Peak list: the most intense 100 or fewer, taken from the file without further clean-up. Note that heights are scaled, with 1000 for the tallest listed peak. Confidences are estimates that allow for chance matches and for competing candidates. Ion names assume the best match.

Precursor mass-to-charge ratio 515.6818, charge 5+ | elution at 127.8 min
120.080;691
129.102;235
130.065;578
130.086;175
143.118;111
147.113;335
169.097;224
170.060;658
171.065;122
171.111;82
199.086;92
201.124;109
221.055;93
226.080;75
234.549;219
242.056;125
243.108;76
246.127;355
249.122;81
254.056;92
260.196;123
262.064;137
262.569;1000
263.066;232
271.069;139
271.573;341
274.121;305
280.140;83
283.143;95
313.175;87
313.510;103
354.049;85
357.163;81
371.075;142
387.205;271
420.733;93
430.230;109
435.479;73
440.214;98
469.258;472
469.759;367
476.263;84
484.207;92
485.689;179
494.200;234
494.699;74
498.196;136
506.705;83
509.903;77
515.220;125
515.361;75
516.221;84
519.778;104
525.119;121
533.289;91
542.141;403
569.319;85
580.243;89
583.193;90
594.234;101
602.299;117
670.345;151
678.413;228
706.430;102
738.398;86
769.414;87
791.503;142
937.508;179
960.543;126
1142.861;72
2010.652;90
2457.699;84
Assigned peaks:
* 147.113 = y1 +K
* 533.289 = y5
* 670.345 = y6 +H
* 769.414 = y7 +V
* 420.733 = y8 2+ +A
* 937.508 = y9 +P
* 469.258 = y9 2+
* 313.175 = y9 3+
* 519.778 = y10 2+ +T
* 274.121 = b2 +C(cam)L
* 387.205 = b3 +L
* 129.102 = y1-H2O
* 130.086 = y1-NH3
* 569.319 = b5-H2O
* 246.127 = a2
* 280.140 = int(AAH)
* 476.263 = int(PAVHA)
* 120.080 = Imm-F
* 313.510 = y9 3+ iso1
* 469.759 = y9 2+ iso1
Hits:
#1 C(cam)LLVTLAAHLPAEFTPAVHASLDK: 90%
Modifications: carbamidomethylation on C1
Molecular formula: C117H188N30O33S
Cleavages seen: 9 of 23
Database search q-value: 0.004
Measured neutral mass: 2573.373 Da
Order taken from the database: C1-L2, V4-F14, A20-D23

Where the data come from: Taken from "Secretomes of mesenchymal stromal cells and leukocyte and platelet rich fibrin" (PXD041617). Sampled organism(s): Homo sapiens. Experimental condition: material: L-PRF conditioned medium; extract: conditioned medium, 3 kDa ultrafiltration. The protease used was trypsin. Fragment spectra were generated by HCD and measured on LTQ Orbitrap Elite.